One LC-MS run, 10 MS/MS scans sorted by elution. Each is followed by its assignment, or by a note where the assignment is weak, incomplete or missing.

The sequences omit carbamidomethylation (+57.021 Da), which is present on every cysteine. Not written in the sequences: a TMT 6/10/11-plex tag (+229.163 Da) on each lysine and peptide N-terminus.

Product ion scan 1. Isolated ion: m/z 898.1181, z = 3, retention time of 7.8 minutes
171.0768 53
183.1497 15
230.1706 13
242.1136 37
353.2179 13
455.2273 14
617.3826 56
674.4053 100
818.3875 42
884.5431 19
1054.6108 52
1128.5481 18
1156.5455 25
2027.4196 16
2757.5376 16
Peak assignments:
ion	m/z
y4+	617.3826
y5+ +G	674.4053
y7+ +PI	884.5431
y9+ +P(ox)G	1054.6108
b7+	818.3875
b11+	1156.5455
a11+	1128.5481
int P(ox)G	171.0768
int SGP	242.1136
cleaved tag	230.1706
Peptide matches:
#1 GESGNSGPP(ox)GAP(ox)GAP(ox)GAP(ox)GPIGPSGK (0.35)
Measured neutral mass: 2691.332 Da

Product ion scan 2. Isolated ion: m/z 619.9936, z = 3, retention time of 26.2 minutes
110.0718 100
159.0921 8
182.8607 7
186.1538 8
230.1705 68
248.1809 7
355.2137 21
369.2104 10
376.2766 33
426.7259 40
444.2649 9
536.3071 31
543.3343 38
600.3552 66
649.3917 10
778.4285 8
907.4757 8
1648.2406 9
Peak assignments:
ion	m/z
y1+ +K	376.2766
y2+ +C	536.3071
y3+ +L	649.3917
y4+ +E	778.4285
y5+ +E	907.4757
b3+ +VVD	543.3343
b4+ +G	600.3552
b5++ +H	369.2104
b6++ +D	426.7259
immonium H	110.0718
cleaved tag	230.1705
Peptide matches:
#1 VVDGHDVEELCK (0.99)
Calculated mass: 1856.9708 Da | Precursor mass error: -6.4 ppm | Backbone bonds with an ion: 9 of 11 | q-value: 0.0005 | Measured neutral mass: 1856.959 Da | Cleavage: one end was not made by the enzyme

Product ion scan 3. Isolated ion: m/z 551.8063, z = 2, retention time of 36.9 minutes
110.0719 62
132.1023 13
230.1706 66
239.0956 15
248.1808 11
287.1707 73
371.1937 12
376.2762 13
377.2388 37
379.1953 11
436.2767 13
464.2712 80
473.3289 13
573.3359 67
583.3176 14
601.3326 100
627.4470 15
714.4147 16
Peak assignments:
ion	m/z
y1+ +I	132.1023
b1+ +F	377.2388
b2+ +S	464.2712
b3+ +H	601.3326
b4+ +I	714.4147
y3-H2O+	371.1937
b3-H2O+	583.3176
a2+	436.2767
a3+	573.3359
immonium H	110.0719
cleaved tag	230.1706
Peptide matches:
#1 FSHIQEI (0.98)
Calculated mass: 1101.6021 Da | Precursor mass error: -3.7 ppm | Backbone bonds with an ion: 5 of 6 | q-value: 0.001 | Measured neutral mass: 1101.598 Da | Cleavage: one end was not made by the enzyme

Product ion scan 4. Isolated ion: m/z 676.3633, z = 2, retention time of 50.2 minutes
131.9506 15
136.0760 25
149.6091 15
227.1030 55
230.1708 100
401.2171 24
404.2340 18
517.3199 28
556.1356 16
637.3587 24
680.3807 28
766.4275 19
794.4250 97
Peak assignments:
ion	m/z
b2+ +SS	404.2340
b3+ +I	517.3199
b4+ +Y	680.3807
b5+ +N	794.4250
a5+	766.4275
int PE	227.1030
immonium Y	136.0760
cleaved tag	230.1708
Peptide matches:
#1 SSIYNIPEVT (0.60)
Measured neutral mass: 1350.712 Da

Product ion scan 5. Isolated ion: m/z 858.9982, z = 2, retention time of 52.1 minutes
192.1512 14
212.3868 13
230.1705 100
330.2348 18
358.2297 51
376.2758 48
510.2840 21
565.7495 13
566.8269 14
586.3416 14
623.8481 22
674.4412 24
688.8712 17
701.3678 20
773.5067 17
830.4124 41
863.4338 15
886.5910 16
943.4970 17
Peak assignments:
ion	m/z
y1+ +K	376.2758
y4+ +GLQ	674.4412
y5+ +V	773.5067
y6+ +L	886.5910
b1+ +Q	358.2297
b3+ +LD	586.3416
b4+ +D	701.3678
b5+ +E	830.4124
b6+ +L	943.4970
a1+	330.2348
cleaved tag	230.1705
Peptide matches:
#1 QLDDELVGLQK via the M+1 peak (0.99)
Calculated mass: 1714.9871 Da | Backbone bonds with an ion: 7 of 10 | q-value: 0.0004 | Measured neutral mass: 1715.982 Da (M+1 peak)

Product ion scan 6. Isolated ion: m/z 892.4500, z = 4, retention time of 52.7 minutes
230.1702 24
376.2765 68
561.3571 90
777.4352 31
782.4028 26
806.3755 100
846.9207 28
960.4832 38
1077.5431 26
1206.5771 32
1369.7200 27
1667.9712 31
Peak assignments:
ion	m/z
y1+ +K	376.2765
y3+ +GQ	561.3571
y5+ +SE	777.4352
y8+ +GQD	1077.5431
y9+ +E	1206.5771
b5+	806.3755
b10++	782.4028
b11++ +E	846.9207
b13++ +LN	960.4832
cleaved tag	230.1702
Peptide matches:
#1 MACVDPSTKDELNVVEIEGQDSEGQK via the M+1 peak (0.90)
Calculated mass: 3564.7896 Da | Backbone bonds with an ion: 9 of 25 | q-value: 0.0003 | Measured neutral mass: 3565.771 Da (M+1 peak)

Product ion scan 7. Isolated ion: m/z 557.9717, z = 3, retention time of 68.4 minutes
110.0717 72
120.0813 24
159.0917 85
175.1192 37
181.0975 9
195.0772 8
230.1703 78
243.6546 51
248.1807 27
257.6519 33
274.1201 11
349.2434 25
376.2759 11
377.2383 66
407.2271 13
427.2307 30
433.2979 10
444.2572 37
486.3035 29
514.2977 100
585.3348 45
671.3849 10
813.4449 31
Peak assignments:
ion	m/z
y1+ +R	175.1192
y4+ +PTA	444.2572
y6+ +IN	671.3849
b1+ +F	377.2383
b2+ +H	514.2977
b2++	257.6519
b3+ +A	585.3348
b5+ +LD	813.4449
b5++	407.2271
y4-NH3+	427.2307
a1+	349.2434
a2+	486.3035
immonium H	110.0717
immonium F	120.0813
immonium W	159.0917
cleaved tag	230.1703
Peptide matches:
#1 FHALDWINPTAR via the M+2 peak (0.99)
Calculated mass: 1668.8939 Da | Backbone bonds with an ion: 7 of 11 | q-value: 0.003 | Measured neutral mass: 1670.893 Da (M+2 peak)

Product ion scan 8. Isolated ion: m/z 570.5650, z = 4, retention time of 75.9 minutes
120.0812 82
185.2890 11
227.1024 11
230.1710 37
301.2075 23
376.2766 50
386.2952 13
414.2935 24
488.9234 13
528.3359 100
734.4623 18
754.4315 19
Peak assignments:
ion	m/z
y1+ +K	376.2766
y5+	734.4623
b1+ +A	301.2075
b2+ +I	414.2935
b3+ +N	528.3359
b5+ +PE	754.4315
a2+	386.2952
int PE	227.1024
immonium F	120.0812
cleaved tag	230.1710
Peptide matches:
#1 AINPEN(deam)GFFGVAPGTSLK via the M+1 peak (0.85)
Calculated mass: 2277.2411 Da | Backbone bonds with an ion: 6 of 17 | Measured neutral mass: 2278.231 Da (M+1 peak)

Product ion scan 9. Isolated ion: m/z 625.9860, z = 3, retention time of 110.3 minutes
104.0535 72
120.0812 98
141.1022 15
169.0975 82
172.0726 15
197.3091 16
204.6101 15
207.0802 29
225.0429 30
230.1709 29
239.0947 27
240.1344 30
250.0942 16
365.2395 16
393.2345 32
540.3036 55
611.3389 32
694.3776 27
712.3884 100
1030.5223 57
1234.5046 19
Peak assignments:
ion	m/z
y2+ +MG	207.0802
b1+ +Y	393.2345
b2+ +F	540.3036
b3+ +A	611.3389
b4+ +T	712.3884
b7+ +FGN	1030.5223
b4-H2O+	694.3776
a1+	365.2395
int PA-CO	141.1022
int PA	169.0975
int GN	172.0726
int PAA	240.1344
immonium M	104.0535
immonium F	120.0812
cleaved tag	230.1709
Peptide matches:
#1 YFATFGNLSSPAAIMG (0.90)
Calculated mass: 1874.9440 Da | Precursor mass error: -4.1 ppm | Backbone bonds with an ion: 6 of 15 | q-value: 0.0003 | Measured neutral mass: 1874.936 Da | Cleavage: one end was not made by the enzyme

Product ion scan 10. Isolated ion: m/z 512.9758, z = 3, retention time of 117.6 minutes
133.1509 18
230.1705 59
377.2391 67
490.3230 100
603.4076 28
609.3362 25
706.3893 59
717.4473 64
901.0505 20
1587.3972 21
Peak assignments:
ion	m/z
y5+	609.3362
y6+ +P	706.3893
b1+ +F	377.2391
b2+ +I	490.3230
b3+ +L	603.4076
b4+ +N	717.4473
cleaved tag	230.1705
Peptide matches:
#1 FILNLPSFTVR via the M+1 peak (0.99)
Calculated mass: 1534.9074 Da | Backbone bonds with an ion: 6 of 10 | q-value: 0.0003 | Measured neutral mass: 1535.906 Da (M+1 peak)

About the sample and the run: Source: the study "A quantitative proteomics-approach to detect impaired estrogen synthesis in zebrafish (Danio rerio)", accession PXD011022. Organism(s): Danio rerio. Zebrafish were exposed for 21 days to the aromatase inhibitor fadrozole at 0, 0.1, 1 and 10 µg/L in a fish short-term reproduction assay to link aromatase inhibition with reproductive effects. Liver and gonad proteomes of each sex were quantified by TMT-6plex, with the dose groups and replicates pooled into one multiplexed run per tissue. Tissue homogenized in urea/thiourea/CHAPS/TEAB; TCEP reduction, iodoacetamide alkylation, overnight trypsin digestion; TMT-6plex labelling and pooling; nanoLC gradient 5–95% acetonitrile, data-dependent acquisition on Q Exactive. Conditions of this sample: material: liver; time: 21 days exposure. enzyme=trypsin. Spectrometer: Q Exactive.